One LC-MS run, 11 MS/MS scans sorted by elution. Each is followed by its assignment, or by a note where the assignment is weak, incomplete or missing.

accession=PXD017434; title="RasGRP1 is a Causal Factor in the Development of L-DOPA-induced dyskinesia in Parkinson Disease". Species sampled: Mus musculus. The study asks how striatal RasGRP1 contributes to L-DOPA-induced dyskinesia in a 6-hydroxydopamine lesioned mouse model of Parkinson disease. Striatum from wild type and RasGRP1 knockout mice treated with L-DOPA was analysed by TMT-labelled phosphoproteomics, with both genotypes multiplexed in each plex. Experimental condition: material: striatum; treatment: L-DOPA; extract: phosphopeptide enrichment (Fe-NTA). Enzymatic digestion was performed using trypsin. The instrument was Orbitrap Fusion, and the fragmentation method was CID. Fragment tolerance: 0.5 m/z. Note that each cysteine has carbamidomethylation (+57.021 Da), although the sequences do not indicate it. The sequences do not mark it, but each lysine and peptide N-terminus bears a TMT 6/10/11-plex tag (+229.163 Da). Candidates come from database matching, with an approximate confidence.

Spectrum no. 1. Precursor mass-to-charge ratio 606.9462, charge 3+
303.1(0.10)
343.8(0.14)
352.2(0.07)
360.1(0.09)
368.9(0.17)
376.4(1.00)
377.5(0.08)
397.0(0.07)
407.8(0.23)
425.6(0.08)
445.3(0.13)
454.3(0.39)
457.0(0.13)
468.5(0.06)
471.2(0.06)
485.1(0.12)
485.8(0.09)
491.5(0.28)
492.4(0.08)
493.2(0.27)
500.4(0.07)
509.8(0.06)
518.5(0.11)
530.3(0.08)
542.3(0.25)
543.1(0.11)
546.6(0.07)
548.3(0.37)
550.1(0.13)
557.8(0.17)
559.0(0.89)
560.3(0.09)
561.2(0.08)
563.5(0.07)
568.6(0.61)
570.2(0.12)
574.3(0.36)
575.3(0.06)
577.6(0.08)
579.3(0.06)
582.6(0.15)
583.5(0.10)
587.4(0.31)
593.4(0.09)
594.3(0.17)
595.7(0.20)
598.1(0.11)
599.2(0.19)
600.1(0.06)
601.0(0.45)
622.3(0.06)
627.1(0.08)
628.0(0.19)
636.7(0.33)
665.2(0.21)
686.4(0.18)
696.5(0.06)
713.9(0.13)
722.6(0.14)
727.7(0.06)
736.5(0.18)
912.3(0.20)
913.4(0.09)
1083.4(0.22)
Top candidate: SCSGVEFSTSGHAYT, probability 0.95
Taxon: Mus musculus
Fragment matches: 491.5: y4; 548.3: y5; 736.5: y7; 368.9: y7(2+); 485.8: y9(2+); 1083.4: b8; 542.3: b8(2+); 636.7: b10(2+); 665.2: b11(2+); 530.3: y5-H2O; 601.0: precursor-H2O(3+); 492.4: y4+i

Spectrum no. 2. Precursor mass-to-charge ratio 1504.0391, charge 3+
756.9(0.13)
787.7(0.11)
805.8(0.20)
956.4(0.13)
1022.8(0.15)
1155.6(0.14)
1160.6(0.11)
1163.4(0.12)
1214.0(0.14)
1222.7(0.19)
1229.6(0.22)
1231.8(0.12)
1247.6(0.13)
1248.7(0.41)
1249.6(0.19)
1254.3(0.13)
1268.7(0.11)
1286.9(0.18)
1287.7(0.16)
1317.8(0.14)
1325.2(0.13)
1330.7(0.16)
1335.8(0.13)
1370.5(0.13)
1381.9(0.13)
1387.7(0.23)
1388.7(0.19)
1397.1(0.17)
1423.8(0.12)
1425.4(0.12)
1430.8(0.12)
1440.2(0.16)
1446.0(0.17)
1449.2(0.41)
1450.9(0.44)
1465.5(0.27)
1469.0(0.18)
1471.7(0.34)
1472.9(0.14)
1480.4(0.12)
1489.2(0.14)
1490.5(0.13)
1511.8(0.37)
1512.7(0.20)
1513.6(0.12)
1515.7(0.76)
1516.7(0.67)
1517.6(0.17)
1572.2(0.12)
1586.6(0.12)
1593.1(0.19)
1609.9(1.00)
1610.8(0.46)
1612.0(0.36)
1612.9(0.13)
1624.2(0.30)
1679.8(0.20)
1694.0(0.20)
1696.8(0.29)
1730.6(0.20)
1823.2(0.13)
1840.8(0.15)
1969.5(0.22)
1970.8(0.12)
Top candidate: NIQQDNSEAGTQPQVQTDGQQTSQSPPS[Phospho]PELTSEESK selected as M+1, probability 0.70; or something else, probability 0.30
Fragment matches: 1248.7: y9; 1512.7: y11; 1609.9: y12; 1696.8: y13; 1163.4: y19(2+); 1335.8: y22(2+); 1449.2: y24(2+); 1229.6: b9; 1387.7: b11; 1515.7: b12; 1450.9: b25(2+); 1511.8: y12-H3PO4; 1222.7: y21-H3PO4(2+); 1440.2: y24-H2O(2+); 1679.8: b29(2+) or y13-NH3; 1249.6: y9+i; 1388.7: b11+i; 1513.6: y11+i; 1516.7: b12+i; 1610.8: y12+i

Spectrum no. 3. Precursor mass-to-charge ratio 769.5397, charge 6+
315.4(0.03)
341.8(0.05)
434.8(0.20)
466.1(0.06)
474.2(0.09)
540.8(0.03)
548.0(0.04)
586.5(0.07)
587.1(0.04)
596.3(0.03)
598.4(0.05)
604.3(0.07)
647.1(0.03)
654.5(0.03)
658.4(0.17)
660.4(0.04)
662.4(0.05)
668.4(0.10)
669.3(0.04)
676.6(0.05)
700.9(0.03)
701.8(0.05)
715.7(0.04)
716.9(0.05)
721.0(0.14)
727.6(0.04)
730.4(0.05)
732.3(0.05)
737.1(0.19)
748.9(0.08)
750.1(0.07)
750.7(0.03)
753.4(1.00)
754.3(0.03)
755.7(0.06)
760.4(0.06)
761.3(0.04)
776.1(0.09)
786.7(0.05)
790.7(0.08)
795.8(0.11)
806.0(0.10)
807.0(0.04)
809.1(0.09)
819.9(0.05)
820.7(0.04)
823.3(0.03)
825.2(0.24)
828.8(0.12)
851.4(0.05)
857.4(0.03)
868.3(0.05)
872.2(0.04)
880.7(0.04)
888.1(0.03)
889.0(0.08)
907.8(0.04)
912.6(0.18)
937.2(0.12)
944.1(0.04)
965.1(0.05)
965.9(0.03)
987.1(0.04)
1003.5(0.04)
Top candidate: EDAHADPEIQPMKEDDGTFGEYS[Phospho]DAEDHKPLK selected as M+1, probability 0.60; or EDAHADPEIQPMKEDDGT[Phospho]FGEYSDAEDHKPLK selected as M+1, probability 0.20; or EDAHADPEIQPMKEDDGTFGEY[Phospho]SDAEDHKPLK selected as M+1, probability 0.15
Too few site-determining ions to place the modification firmly.
Taxon: Mus musculus
Fragment matches under the best match: 586.5: y3; 474.2: b2; 868.3: b6; 434.8: b6(2+); 668.4: b10(2+)

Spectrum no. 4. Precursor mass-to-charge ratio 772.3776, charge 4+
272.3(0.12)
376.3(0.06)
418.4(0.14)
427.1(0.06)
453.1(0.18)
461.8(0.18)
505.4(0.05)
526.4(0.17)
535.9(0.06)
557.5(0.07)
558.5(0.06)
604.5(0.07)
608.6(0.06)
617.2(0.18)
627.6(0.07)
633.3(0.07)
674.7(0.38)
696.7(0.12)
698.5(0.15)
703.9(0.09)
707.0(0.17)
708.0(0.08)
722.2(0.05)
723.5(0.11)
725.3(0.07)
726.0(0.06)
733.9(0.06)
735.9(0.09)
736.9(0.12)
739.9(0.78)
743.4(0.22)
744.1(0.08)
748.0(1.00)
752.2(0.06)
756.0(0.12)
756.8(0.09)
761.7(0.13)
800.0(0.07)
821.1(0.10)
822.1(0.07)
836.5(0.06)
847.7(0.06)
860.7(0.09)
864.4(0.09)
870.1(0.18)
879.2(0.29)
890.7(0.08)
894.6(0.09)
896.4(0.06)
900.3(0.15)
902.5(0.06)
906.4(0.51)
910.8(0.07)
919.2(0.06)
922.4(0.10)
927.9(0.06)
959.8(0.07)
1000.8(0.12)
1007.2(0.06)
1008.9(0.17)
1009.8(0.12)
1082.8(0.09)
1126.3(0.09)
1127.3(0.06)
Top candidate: VINAAHSFYN[Deamidated]GTTTLPISDEDRT[Phospho]PR selected as M+1, probability 0.90
Taxon: Mus musculus
Fragment matches: 272.3: y2; 453.1: y3; 633.3: y10(2+); 739.9: y12(2+); 870.1: y15(2+); 1008.9: y17(2+); 1082.8: y18(2+); 1126.3: y19(2+); 627.6: b4; 698.5: b5; 418.4: b6(2+); 461.8: b7(2+); 617.2: b9(2+); 674.7: b10(2+); 1007.2: b17-H2O(2+); 906.4: b23-H3PO4(3+); 894.6: a7; 748.0: precursor-H3PO4(4+)

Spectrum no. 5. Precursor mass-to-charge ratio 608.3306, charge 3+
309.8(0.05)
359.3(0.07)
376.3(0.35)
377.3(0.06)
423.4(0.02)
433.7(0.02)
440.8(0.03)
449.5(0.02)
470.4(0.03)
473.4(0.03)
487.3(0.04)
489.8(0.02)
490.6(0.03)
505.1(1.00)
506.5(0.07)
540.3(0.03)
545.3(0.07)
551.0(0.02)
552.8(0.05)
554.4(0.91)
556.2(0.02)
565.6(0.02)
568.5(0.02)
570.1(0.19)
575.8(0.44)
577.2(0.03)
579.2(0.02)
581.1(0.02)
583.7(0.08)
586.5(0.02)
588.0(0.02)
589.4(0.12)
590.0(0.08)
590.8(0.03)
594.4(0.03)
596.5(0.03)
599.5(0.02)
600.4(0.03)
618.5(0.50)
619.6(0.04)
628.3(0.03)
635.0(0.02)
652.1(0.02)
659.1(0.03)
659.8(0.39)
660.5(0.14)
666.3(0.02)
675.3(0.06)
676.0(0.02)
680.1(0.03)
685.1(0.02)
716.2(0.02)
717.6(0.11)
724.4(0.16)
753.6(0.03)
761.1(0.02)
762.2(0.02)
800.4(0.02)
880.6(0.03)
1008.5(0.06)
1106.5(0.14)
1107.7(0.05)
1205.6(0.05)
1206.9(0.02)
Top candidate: FLTGS[Phospho]YQVLEK, probability 0.55; or FLT[Phospho]GSYQVLEK, probability 0.40
Too few site-determining ions to place the modification firmly.
Taxon: Mus musculus
Fragment matches under the best match: 376.3: y1; 618.5: y3; 717.6: y4; 423.4: y5(2+); 489.8: b6(2+); 1106.5: b7; 1205.6: b8; 659.8: b9(2+); 487.3: y2-H2O; 600.4: y3-H2O; 880.6: b6-H3PO4; 440.8: b6-H3PO4(2+); 505.1: y6(2+) or y2; 575.8: precursor-H3PO4(3+); 619.6: y3+i

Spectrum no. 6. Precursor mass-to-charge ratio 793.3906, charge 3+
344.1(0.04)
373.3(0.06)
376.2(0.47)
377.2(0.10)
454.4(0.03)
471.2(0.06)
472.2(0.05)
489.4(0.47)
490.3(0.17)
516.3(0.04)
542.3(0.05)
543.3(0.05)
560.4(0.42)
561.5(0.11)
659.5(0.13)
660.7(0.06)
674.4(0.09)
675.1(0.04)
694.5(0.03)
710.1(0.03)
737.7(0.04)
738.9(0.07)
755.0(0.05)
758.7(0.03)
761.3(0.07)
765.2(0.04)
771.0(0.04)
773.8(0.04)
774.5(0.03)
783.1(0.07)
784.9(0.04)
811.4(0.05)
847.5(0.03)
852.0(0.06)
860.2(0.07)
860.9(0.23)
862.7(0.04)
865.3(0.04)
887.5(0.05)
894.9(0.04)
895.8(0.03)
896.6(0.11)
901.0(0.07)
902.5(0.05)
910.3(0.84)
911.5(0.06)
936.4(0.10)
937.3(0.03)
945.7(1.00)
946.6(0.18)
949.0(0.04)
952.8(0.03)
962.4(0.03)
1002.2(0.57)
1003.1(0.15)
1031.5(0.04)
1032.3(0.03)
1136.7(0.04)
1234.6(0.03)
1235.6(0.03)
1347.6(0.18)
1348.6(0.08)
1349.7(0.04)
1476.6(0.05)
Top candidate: not identified

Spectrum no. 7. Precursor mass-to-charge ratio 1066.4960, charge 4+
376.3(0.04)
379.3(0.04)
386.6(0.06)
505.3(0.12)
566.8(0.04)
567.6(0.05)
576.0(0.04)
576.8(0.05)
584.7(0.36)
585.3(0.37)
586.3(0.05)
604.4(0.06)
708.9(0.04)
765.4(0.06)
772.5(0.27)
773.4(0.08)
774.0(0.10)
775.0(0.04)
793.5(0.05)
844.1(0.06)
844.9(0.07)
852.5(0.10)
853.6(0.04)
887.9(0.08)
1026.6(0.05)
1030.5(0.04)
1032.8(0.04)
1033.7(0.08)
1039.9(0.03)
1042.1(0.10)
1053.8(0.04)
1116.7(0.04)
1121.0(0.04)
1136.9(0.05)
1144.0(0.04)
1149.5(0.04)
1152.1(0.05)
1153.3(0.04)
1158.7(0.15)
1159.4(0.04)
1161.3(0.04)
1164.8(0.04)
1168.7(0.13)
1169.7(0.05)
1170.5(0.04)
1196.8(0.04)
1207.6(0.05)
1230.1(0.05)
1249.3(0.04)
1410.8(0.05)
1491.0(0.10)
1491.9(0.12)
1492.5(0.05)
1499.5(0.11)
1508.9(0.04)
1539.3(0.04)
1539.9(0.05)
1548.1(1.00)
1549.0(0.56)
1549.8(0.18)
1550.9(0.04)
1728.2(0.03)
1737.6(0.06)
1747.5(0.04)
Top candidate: GHDLS[Phospho]PLAS[Phospho]DILTNTSGSMDEGDDYLPPTTPAVEK selected as M+1, probability 0.10; or GHDLS[Phospho]PLASDILTNTS[Phospho]GSMDEGDDYLPPTTPAVEK selected as M+1, probability 0.10; or GHDLSPLASDILTNTS[Phospho]GS[Phospho]MDEGDDYLPPTTPAVEK selected as M+1, probability 0.10; or GHDLS[Phospho]PLASDILT[Phospho]NTSGSMDEGDDYLPPTTPAVEK selected as M+1, probability 0.10; or something else, probability 0.60
Too few site-determining ions to place the modification firmly.
Fragment matches under the best match: 376.3: y1; 505.3: y2; 604.4: y3; 772.5: y5; 1168.7: y9; 584.7: y9(2+); 1144.0: b19(2+); 1491.0: b25(2+); 1548.1: b26(2+); 1042.1: precursor-H3PO4(4+); 773.4: y5+i

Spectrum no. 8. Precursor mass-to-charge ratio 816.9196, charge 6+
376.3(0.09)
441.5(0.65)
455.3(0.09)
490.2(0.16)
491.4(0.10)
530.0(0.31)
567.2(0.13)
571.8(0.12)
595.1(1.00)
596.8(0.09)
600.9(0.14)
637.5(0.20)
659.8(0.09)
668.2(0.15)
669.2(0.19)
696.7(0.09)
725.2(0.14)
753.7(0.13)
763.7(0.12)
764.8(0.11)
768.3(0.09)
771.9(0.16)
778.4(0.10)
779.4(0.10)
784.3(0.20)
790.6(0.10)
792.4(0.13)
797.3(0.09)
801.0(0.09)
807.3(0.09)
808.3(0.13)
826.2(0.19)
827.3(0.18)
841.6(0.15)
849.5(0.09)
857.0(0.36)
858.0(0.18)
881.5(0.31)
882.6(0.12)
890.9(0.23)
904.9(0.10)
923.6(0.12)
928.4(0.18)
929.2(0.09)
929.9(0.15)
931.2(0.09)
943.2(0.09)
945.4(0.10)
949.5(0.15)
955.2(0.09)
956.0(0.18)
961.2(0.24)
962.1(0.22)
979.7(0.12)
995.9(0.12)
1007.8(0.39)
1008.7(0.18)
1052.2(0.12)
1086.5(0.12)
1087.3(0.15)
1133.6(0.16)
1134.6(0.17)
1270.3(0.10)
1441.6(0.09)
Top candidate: SQQQKPEEEAVSSSQS[Phospho]PTATEIPGPLGSGLM[Oxidation]PPLPFFNK selected as M+2, probability 0.45; or SQQQKPEEEAVSSS[Phospho]QSPTATEIPGPLGSGLM[Oxidation]PPLPFFNK selected as M+2, probability 0.10; or SQQQKPEEEAVSS[Phospho]SQSPTATEIPGPLGSGLM[Oxidation]PPLPFFNK selected as M+2, probability 0.10; or SQQQKPEEEAVSSSQSPTAT[Phospho]EIPGPLGSGLM[Oxidation]PPLPFFNK selected as M+2, probability 0.05; or something else, probability 0.30
Too few site-determining ions to place the modification firmly.
Fragment matches under the best match: 376.3: y1; 490.2: y2; 637.5: y3; 784.3: y4; 881.5: y5; 441.5: y5(2+); 595.1: y8(2+); 1007.8: y17(2+); 530.0: b5(2+); 771.9: b9(2+); 807.3: b10(2+); 857.0: b11(2+); 1134.6: b17-H3PO4(2+); 1441.6: y36(3+) or b22(2+); 882.6: y5+i

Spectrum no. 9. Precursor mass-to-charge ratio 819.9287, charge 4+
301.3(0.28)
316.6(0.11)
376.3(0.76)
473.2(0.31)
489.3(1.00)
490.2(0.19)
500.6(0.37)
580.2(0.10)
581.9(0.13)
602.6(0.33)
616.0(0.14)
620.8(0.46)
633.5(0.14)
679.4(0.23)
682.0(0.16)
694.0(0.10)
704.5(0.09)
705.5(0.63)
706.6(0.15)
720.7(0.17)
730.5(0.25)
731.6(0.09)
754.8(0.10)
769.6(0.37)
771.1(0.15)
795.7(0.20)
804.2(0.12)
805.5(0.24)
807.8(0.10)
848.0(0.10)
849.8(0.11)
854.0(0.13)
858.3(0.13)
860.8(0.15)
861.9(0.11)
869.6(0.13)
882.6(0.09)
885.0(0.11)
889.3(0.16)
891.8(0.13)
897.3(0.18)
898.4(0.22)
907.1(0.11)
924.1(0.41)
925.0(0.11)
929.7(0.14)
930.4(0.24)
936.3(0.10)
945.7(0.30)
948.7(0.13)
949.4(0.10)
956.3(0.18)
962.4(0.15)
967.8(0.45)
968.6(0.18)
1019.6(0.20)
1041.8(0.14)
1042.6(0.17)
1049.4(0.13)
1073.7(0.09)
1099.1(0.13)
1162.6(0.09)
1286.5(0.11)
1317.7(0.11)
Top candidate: APPPLPPVYSMETET[Phospho]PTAEDIQLLK selected as M+1, probability 0.60; or APPPLPPVYSMETETPT[Phospho]AEDIQLLK selected as M+1, probability 0.20; or something else, probability 0.20
Too few site-determining ions to place the modification firmly.
Fragment matches under the best match: 376.3: y1; 489.3: y2; 602.6: y3; 730.5: y4; 769.6: y11(2+); 301.3: b1; 705.5: b5; 805.5: b13(2+); 490.2: y2+i; 706.6: b5+i; 731.6: y4+i

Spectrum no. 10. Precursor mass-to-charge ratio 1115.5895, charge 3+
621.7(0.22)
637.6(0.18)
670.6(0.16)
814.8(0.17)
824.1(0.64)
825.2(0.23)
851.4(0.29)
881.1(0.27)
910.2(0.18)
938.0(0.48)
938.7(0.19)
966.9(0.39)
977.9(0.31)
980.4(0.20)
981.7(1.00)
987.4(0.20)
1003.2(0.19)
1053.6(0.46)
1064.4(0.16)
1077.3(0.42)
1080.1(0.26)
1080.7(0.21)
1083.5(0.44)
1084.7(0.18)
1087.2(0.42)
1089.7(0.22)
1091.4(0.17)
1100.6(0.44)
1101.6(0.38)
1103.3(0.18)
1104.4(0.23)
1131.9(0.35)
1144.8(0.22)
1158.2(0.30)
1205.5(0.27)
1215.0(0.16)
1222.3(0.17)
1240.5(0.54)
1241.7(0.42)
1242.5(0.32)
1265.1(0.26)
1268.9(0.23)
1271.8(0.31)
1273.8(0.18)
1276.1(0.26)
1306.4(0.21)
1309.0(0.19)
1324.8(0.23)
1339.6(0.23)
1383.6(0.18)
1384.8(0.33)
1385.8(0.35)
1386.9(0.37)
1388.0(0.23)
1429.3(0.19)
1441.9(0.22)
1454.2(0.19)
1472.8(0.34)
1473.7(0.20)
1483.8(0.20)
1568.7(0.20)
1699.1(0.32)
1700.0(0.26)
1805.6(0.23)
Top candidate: ETEALLQSIGISPEPPLVPTPMS[Phospho]PSSK selected as M+1, probability 0.45; or ETEALLQSIGISPEPPLVPTPMSPSS[Phospho]K selected as M+1, probability 0.15; or ETEALLQSIGISPEPPLVPTPMSPS[Phospho]SK selected as M+1, probability 0.10; or ETEALLQSIGISPEPPLVPT[Phospho]PMSPSSK selected as M+1, probability 0.05; or something else, probability 0.25
Too few site-determining ions to place the modification firmly.
Fragment matches under the best match: 1240.5: y9; 1339.6: y10; 670.6: y10(2+); 824.1: y13(2+); 980.4: y16(2+); 1271.8: b10; 1384.8: b11; 1568.7: b13; 1003.2: b17(2+); 1241.7: y9+i; 1385.8: b11+i

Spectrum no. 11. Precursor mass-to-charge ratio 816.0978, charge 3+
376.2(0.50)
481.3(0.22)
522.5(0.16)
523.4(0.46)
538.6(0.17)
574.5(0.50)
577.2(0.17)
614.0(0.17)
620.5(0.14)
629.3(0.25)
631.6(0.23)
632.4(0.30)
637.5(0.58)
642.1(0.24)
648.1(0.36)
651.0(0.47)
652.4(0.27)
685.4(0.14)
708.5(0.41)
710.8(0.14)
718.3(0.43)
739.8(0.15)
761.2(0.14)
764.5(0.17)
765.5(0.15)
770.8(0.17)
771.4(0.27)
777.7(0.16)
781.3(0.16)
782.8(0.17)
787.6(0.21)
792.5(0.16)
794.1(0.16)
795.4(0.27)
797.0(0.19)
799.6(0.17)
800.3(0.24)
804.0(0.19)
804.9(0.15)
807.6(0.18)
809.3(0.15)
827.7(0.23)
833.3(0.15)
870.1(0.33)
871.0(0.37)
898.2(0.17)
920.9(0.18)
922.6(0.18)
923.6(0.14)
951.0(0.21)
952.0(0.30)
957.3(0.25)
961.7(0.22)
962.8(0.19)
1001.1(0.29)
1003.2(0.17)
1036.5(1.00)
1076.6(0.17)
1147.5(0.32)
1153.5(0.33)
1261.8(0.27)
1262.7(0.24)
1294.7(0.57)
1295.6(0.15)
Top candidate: unidentified